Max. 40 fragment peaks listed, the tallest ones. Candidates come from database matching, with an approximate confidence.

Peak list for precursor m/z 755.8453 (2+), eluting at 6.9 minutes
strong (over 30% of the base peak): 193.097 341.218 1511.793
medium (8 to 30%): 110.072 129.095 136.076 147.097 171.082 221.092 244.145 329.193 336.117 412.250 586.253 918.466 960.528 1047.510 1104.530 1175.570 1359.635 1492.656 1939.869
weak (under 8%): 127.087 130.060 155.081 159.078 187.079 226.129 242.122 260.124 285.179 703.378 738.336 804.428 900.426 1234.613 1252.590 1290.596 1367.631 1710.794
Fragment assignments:
136.076 → imm Y
193.097 → a2+
221.092 → b2+
336.117 → b3+
341.218 → y3+
703.378 → y6+
804.428 → y7+
918.466 → y8+
1047.510 → y9+
1104.530 → y10+
1175.570 → y11+
1290.596 → y12+
Candidate: GYDAGENTYQAPPK
Certainty: 0.99
Error: +1.6 ppm | Explained intensity: 38% | Backbone bonds with an ion: 8 of 13 | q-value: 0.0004 | Observed mass: 1509.676 Da | Stretches of unproven order: G1-Y2, Y9-A11, P12-K14

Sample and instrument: The peptides come from proteins digested with trypsin.